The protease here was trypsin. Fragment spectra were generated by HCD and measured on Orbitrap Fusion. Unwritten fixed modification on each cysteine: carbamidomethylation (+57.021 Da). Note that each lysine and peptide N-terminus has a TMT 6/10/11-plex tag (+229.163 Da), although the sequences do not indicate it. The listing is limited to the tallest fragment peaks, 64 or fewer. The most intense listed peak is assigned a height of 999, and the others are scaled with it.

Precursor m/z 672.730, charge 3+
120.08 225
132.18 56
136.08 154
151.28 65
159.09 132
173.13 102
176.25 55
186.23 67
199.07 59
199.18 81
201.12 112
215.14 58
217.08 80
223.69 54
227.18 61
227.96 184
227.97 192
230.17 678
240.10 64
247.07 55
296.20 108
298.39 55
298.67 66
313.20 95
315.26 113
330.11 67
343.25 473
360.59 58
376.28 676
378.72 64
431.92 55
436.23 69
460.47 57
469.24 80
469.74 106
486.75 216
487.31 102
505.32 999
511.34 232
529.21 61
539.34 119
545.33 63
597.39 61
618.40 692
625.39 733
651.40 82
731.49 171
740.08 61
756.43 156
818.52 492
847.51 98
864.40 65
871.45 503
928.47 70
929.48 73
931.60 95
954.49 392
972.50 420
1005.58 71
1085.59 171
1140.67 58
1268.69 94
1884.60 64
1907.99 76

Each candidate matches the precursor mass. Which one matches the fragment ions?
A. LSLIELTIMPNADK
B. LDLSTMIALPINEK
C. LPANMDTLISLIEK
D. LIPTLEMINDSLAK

Choice C, LPANMDTLISLIEK. Matched b and y ions stand at 2 for A, 3 for B, 13 for C and 3 for D.

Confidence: 99%
Fragment matches:
| m/z | ion |
|---|---|
| 173.13 | internal-IS-CO |
| 199.07 | internal-DT-H2O |
| 199.18 | internal-LI-CO |
| 201.12 | internal-IS |
| 215.14 | internal-TL |
| 217.08 | internal-DT |
| 227.18 | internal-LI |
| 230.17 | intact tag |
| 247.07 | internal-MD |
| 315.26 | a1 |
| 343.25 | b1 |
| 376.28 | y1 |
| 487.31 | y2-H2O |
| 505.32 | y2 |
| 511.34 | b3 |
| 529.21 | internal-PANMD |
| 597.39 | a4 |
| 618.40 | y3 |
| 625.39 | b4 |
| 731.49 | y4 |
| 756.43 | b5 |
| 818.52 | y5 |
| 871.45 | b6 |
| 931.60 | y6 |
| 954.49 | b7-H2O |
| 972.50 | b7 |
| 1085.59 | b8 |